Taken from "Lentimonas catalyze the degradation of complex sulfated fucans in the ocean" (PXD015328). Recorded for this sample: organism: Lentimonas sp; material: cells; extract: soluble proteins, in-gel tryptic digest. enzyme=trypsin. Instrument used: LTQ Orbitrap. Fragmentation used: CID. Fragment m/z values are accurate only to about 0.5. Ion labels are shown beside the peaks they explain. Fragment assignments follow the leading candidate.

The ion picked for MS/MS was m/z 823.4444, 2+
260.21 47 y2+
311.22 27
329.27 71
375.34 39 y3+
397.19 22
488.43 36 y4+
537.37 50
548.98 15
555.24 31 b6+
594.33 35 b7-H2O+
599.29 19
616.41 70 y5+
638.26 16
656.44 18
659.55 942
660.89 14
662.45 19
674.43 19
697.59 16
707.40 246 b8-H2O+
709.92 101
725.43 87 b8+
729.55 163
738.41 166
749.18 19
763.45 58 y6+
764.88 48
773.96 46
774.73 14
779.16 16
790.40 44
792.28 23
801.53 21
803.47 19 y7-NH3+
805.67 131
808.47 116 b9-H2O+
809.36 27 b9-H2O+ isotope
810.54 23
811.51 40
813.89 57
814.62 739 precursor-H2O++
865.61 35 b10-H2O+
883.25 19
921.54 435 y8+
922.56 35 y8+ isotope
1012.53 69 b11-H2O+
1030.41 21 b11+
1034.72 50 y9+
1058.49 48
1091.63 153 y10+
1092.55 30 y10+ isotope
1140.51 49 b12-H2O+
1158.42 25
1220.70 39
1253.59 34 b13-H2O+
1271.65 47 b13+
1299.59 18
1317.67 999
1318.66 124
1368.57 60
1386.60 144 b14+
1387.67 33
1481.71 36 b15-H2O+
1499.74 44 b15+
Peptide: IAGTPDGITGFQLDLK
Certainty: confident, 99%
Next best: none close
PTMs: none
Formula: C74H120N18O24
Calculated monoisotopic mass: 1644.8723 Da
Cleavages seen: 9 of 15
Measured neutral mass: 1644.874 Da
Order not shown by the fragments: I1-D6, T9-G10